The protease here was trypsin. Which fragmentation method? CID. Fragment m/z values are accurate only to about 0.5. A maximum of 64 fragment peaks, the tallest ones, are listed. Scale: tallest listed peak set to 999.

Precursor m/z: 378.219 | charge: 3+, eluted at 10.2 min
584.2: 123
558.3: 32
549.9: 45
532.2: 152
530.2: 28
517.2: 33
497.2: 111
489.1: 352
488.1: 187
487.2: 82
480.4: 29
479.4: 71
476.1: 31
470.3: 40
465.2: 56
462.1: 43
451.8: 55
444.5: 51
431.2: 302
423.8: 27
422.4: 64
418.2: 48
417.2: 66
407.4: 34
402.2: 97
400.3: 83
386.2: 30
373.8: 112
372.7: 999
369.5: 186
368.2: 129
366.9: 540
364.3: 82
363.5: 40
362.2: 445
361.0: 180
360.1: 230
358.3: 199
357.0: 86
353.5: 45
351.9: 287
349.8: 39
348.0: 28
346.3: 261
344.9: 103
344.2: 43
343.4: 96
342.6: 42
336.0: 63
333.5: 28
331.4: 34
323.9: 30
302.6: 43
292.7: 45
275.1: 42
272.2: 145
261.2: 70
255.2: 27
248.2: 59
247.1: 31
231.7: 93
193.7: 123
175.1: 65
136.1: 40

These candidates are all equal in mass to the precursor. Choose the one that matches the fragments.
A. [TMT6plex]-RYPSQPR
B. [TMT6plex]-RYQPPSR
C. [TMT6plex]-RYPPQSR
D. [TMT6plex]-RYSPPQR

A ([TMT6plex]-RYPSQPR). The counts of b and y ions that match are 15 for A, 8 for B, 11 for C and 11 for D.

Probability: 98%
Identified fragments:
* 136.1 = imm. Y
* 175.1 = y1
* 193.7 = b1²⁺
* 272.2 = y2
* 358.3 = a1 or b4-H2O²⁺
* 386.2 = b1
* 400.3 = y3
* 431.2 = b5²⁺
* 487.2 = y4
* 584.2 = y5